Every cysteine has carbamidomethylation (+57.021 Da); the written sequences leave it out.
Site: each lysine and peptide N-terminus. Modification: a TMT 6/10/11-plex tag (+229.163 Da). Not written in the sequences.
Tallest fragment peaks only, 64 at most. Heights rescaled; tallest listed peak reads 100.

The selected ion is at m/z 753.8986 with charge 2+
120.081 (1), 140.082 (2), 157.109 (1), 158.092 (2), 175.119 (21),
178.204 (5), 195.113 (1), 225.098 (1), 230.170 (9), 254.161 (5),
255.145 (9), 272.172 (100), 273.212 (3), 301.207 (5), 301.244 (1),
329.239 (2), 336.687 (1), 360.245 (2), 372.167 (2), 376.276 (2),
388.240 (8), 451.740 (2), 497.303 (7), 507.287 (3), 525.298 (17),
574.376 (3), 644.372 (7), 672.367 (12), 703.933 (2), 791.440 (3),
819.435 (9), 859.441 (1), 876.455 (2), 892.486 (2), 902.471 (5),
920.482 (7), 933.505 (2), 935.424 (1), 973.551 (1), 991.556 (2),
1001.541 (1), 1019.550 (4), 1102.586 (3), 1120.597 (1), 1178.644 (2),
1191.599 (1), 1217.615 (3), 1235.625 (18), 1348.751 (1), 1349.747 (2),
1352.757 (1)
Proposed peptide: ASHFFTVTDPR - near certain
Mods: only the fixed ones
Chemical formula: C66[13C]4H104N17[15N]O19
Calculated mass: 1505.7830 Da
Cleavages seen: 10 of 10
Source protein: Sideroflexin-1 (Sfxn1, Q99JR1)
Location: 25-35
Taxon: Mus musculus
Observed mass: 1505.783 Da
Assigned peaks:
m/z 272.172: y2
m/z 175.119: y1
m/z 1235.625: b9
m/z 525.298: b3
m/z 672.367: b4
m/z 255.145: y2-NH3
m/z 230.170: whole tag
m/z 819.435: b5
m/z 388.240: b2
m/z 920.482: b6
m/z 497.303: a3
m/z 644.372: a4
m/z 902.471: b6-H2O
m/z 301.207: b1
m/z 254.161: y2-H2O
m/z 1019.550: b7
m/z 791.440: a5
m/z 1217.615: b9-H2O
m/z 273.212: a1
m/z 1102.586: b8-H2O
m/z 507.287: b3-H2O
m/z 451.740: b6-H2O++
m/z 158.092: y1-NH3
m/z 892.486: a6
m/z 991.556: a7
m/z 372.167: SHF internal
m/z 360.245: a2
m/z 1001.541: b7-H2O
m/z 1120.597: b8
m/z 120.081: imm. F
m/z 225.098: SH internal
m/z 157.109: y1-H2O

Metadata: Sample source (organism): Mus musculus. Proteins were cut into peptides with trypsin. MS2 spectra: HCD, acquired on Orbitrap Fusion Lumos.